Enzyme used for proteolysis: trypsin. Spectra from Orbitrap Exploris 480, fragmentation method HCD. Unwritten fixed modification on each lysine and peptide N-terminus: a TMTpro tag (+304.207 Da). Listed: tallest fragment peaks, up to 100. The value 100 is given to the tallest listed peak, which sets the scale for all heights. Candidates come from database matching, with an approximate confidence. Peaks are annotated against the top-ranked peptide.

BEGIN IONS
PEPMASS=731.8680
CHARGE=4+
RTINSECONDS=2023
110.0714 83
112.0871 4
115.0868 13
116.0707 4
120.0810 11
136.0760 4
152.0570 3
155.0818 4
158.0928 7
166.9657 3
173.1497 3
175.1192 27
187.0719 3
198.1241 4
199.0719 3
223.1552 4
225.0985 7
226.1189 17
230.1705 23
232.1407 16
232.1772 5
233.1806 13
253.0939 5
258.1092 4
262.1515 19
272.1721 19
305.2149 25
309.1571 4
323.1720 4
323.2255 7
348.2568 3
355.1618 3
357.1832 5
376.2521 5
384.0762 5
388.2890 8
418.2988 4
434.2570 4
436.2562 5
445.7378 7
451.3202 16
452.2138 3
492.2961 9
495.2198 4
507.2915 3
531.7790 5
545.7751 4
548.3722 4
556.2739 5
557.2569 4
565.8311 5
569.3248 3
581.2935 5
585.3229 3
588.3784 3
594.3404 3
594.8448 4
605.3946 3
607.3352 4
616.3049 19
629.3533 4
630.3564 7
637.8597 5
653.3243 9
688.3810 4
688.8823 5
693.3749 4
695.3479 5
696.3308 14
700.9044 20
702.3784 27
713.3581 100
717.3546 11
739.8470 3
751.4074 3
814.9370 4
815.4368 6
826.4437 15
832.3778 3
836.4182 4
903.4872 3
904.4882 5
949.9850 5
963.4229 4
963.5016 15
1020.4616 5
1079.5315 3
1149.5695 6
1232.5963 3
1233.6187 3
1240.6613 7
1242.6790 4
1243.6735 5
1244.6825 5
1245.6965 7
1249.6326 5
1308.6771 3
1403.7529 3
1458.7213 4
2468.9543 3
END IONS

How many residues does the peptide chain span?
20 residues.

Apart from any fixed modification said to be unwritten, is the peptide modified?
Yes. Reportable: oxidation on M10.

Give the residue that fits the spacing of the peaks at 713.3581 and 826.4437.
gap=113.0856; residue=leucine or isoleucine (L/I); residue mass=113.0841

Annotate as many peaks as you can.
y1 = 175.1192 | y2 = 262.1515 | y5 = 616.3049 | y6 = 713.3581 | y6 2+ = 357.1832 | y7 = 826.4437 | y8 = 963.5016 | y10 = 1149.5695 | b1 = 436.2562 | b3 2+ = 492.2961 | b4 2+ = 565.8311 | b5 2+ = 594.3404 | b6 2+ = 637.8597 | b7 = 1403.7529 | b7 2+ = 702.3784 | b9 2+ = 814.9370 | y1-NH3 = 158.0928 | y6-H2O = 695.3479 | y6-NH3 = 696.3308 | y11-CH4SO = 1232.5963 | b7-H2O 2+ = 693.3749 | AD internal = 187.0719 | PQ-CO internal = 198.1241 | DH-CO internal = 225.0985 | PQ internal = 226.1189 | DH internal = 253.0939 | QE internal = 258.1092 | PPQ internal = 323.1720 | EPQ internal = 355.1618 | PPQE internal = 452.2138 | immonium H = 110.0714 | immonium R-NH3 = 112.0871 | immonium F = 120.0810 | tag ion = 305.2149 | b9 2+ iso1 = 815.4368

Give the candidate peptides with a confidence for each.
MKDFGSEPQM[+15.9949]ADHLPPQESR
Assignment confidence: 0.99